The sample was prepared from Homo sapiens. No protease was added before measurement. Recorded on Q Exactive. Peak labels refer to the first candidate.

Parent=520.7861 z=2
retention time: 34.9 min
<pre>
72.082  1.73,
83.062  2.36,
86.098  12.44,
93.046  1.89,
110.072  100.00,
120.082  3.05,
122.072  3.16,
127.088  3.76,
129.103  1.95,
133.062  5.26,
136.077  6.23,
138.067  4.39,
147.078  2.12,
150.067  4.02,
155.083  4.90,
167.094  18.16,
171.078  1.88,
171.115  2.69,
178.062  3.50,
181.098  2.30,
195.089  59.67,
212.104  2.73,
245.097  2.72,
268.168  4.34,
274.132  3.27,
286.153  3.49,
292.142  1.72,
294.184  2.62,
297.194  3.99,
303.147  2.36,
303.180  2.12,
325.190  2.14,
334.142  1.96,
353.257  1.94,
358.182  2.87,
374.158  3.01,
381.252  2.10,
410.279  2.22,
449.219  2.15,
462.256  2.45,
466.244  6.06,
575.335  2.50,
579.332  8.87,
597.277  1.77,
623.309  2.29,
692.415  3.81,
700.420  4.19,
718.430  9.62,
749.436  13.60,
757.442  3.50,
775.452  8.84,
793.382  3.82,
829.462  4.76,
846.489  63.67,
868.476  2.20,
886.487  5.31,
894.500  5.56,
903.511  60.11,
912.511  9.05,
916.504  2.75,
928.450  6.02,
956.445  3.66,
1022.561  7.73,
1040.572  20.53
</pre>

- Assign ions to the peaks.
  - 147.078: y1+ +Q
- 303.180: y2+ +R
- 466.244: y3+ +Y
- 579.332: y4+ +I
- 692.415: y5+ +L
- 749.436: y6+ +G
- 846.489: y7+ +P
- 903.511: y8+ +G
- 195.089: b2+ +HG
- 292.142: b3+ +P
- 575.335: b6+ +GLI
- 894.500: b8+ +YR
- 286.153: y2-NH3+
- 449.219: y3-NH3+
- 829.462: y7-NH3+
- 886.487: y8-NH3+
- 274.132: b3-H2O+
- 167.094: a2+
- 1040.572: parent+
- 127.088: internal GP-CO
- 155.083: internal GP
- 171.115: internal GL
- 212.104: internal GPG
- 268.168: internal PGL
- 325.190: internal GPGL
- 381.252: internal PGLI
- 700.420: internal PGLIYR
- 86.098: immonium L/I
- 110.072: immonium H
- 136.077: immonium Y

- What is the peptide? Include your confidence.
  1) HGPGLIYRQ [99%]